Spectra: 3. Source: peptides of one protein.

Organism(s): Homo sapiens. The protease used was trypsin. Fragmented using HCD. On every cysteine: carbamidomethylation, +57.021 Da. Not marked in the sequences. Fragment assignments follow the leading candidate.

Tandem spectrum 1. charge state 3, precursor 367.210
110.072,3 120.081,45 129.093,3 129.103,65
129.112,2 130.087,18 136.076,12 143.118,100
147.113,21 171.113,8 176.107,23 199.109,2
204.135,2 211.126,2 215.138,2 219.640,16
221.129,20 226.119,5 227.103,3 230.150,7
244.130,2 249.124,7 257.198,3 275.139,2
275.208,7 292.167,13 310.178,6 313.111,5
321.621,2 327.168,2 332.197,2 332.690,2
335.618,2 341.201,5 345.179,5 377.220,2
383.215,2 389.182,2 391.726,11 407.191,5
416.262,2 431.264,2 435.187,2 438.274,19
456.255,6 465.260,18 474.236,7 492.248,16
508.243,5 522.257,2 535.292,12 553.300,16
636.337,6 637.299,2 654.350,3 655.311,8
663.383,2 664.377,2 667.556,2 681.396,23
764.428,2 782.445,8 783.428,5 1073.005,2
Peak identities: 143.118 [a2], 129.103 [y1-H2O], 120.081 [Imm-F], 681.396 [y5], 147.113 [y1], 221.129 [int. FT-CO], 438.274 [y3], 465.260 [y7++], 130.087 [y1-NH3], 492.248 [int. FTKD], 219.640 [y3++], 553.300 [y4], 292.167 [int. YK], 535.292 [y4-H2O], 136.076 [Imm-Y], 391.726 [y6++], 782.445 [y6], 171.113 [b2], 249.124 [int. FT], 275.208 [y2], 230.150 [int. TK], 456.255 [y7-H2O++], 508.243 [int. TKDY], 341.201 [y5++], 345.179 [int. TKD], 257.198 [y2-H2O], 332.197 [y5-H2O++], 332.690 [y5-NH3++], 211.126 [y3-NH3++], 663.383 [y5-H2O], 327.168 [int. TKD-H2O], 377.220 [int. FTK], 244.130 [int. KD], 383.215 [y6-NH3++], 764.428 [y6-H2O]
Possible identities:
1) GIFTKDYKK, probability 99%

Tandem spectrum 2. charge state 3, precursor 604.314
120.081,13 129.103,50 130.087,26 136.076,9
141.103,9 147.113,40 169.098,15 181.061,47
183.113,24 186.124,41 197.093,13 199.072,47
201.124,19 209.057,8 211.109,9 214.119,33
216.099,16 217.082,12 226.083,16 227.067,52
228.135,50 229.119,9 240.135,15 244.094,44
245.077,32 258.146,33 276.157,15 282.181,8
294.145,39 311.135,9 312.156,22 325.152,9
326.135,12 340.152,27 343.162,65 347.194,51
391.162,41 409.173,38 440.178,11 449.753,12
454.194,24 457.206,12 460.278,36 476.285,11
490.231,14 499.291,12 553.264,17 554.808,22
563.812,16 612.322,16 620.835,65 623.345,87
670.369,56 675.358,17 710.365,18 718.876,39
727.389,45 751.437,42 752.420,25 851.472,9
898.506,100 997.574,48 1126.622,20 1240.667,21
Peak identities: 898.506 [y7], 623.345 [y5], 620.835 [y10++], 343.162 [int. DLN], 670.369 [y11++], 227.067 [b2-H2O], 347.194 [y3], 228.135 [int. LN], 129.103 [y1-H2O], 997.574 [y8], 727.389 [y12++], 244.094 [int. NE], 751.437 [y6], 186.124 [int. NV-CO], 147.113 [y1], 718.876 [y12-NH3++], 460.278 [y4], 214.119 [int. NV], 258.146 [y2-H2O], 245.077 [b2], 340.152 [b3-H2O], 130.087 [y1-NH3], 454.194 [b4-H2O], 554.808 [y9-H2O++], 1240.667 [y10], 1126.622 [y9], 201.124 [int. DL-CO], 553.264 [b5-H2O], 216.099 [int. NE-CO], 226.083 [int. NE-H2O], 563.812 [y9++], 612.322 [y10-NH3++], 276.157 [y2], 490.231 [int. NEVF], 120.081 [Imm-F], 449.753 [y7++], 457.206 [int. NVNE], 217.082 [a2], 499.291 [y8++], 476.285 [int. KYLA], 229.119 [int. DL], 136.076 [Imm-Y]
Possible identities:
1) EDLNVNEVFKYLAEK, probability 99%

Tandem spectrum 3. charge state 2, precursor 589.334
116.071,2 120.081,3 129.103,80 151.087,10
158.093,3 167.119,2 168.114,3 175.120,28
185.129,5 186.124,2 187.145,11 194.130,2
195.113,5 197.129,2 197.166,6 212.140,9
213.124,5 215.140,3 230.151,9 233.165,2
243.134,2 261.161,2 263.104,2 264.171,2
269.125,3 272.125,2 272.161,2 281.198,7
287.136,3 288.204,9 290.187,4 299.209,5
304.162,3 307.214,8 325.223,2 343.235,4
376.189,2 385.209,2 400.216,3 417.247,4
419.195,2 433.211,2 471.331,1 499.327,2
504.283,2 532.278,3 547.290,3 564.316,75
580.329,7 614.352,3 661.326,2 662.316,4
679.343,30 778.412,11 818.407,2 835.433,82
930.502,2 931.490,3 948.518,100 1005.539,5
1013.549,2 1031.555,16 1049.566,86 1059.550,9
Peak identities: 948.518 [y8], 1049.566 [y9], 835.433 [y7], 564.316 [y4], 679.343 [y5], 175.120 [y1], 1031.555 [y9-H2O], 778.412 [y6], 187.145 [int. TI-CO], 230.151 [b2], 212.140 [b2-H2O], 580.329 [prec-H2O++], 213.124 [b2-NH3], 417.247 [y3], 343.235 [b3], 662.316 [y5-NH3], 614.352 [b6], 215.140 [int. TI], 287.136 [y2-NH3], 547.290 [y4-NH3], 158.093 [y1-NH3], 304.162 [y2], 400.216 [y3-NH3], 931.490 [y8-NH3], 120.081 [Imm-F], 818.407 [y7-NH3], 325.223 [b3-H2O], 499.327 [b5], 272.161 [int. TIG], 385.209 [int. IGVD], 376.189 [int. DFL], 272.125 [int. GVD], 661.326 [y5-H2O], 261.161 [int. FL], 263.104 [int. DF], 233.165 [int. FL-CO], 197.129 [int. TI-H2O], 419.195 [int. GVDF], 243.134 [int. LE], 930.502 [y8-H2O], 471.331 [a5]
Possible identities:
1) KTIGVDFLER, probability 99%

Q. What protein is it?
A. Ras-related protein Rab-23 (RAB23, Q9ULC3).

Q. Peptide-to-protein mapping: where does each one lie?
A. GIFTKDYKK (32-40), KTIGVDFLER (40-49), EDLNVNEVFKYLAEK (154-168).

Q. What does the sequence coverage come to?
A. A total of 33 of 237 residues (14%).